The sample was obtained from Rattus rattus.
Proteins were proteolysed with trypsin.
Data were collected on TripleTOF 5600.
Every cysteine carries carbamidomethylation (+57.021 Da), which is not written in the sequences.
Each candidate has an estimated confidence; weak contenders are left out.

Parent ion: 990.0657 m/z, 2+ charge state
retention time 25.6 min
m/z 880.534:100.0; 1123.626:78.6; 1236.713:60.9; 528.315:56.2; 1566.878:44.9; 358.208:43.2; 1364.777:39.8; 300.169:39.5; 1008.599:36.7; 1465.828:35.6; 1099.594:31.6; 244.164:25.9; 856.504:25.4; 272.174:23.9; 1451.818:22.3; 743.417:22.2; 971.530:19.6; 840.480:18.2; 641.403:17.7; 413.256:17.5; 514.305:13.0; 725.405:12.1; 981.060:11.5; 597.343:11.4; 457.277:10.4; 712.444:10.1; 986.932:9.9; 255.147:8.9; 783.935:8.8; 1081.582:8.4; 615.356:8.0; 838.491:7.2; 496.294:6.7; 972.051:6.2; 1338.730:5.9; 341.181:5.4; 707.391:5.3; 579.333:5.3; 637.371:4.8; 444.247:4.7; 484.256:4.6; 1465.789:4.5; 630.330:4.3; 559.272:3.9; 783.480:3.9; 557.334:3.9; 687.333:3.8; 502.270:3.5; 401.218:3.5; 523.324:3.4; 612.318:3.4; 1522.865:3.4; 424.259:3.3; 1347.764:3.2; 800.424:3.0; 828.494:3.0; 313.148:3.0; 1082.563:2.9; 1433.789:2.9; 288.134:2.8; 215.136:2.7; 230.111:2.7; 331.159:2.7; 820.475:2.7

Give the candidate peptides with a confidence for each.
WLITTQLDQPAAIAVNPK - 95%

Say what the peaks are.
{"244.164": "y2", "358.208": "y3", "457.277": "y4", "528.315": "y5", "641.403": "y6", "712.444": "y7", "783.480": "y8", "880.534": "y9", "1008.599": "y10", "1123.626": "y11", "1236.713": "y12", "1364.777": "y13", "1465.789": "y14", "1566.878": "y15", "783.935": "y15^2", "840.480": "y16^2", "300.169": "b2", "413.256": "b3", "514.305": "b4", "615.356": "b5", "743.417": "b6", "856.504": "b7", "971.530": "b8", "1099.594": "b9", "1338.730": "b12", "1451.818": "b13", "1522.865": "b14", "341.181": "y3-NH3", "1347.764": "y13-NH3", "496.294": "b4-H2O", "597.343": "b5-H2O", "725.405": "b6-H2O", "838.491": "b7-H2O", "1081.582": "b9-H2O", "1082.563": "b9-NH3", "1433.789": "b13-H2O", "272.174": "a2", "981.060": "prec-H2O^2", "424.259": "internal PAAIA", "444.247": "internal ITTQ"}

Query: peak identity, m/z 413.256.
mz=413.256; ion=b3; description=the first 3 residues (WLI), charge 1+

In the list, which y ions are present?
y2, y3, y4, y5, y6, y7, y8, y9, y10, y11, y12, y13, y14, y15 and y16.

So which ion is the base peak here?
The peak at m/z 880.534 is assigned to y9, which represents the last 9 residues (PAAIAVNPK), charge 1+.

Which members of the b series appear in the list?
b2, b3, b4, b5, b6, b7, b8, b9, b12, b13 and b14.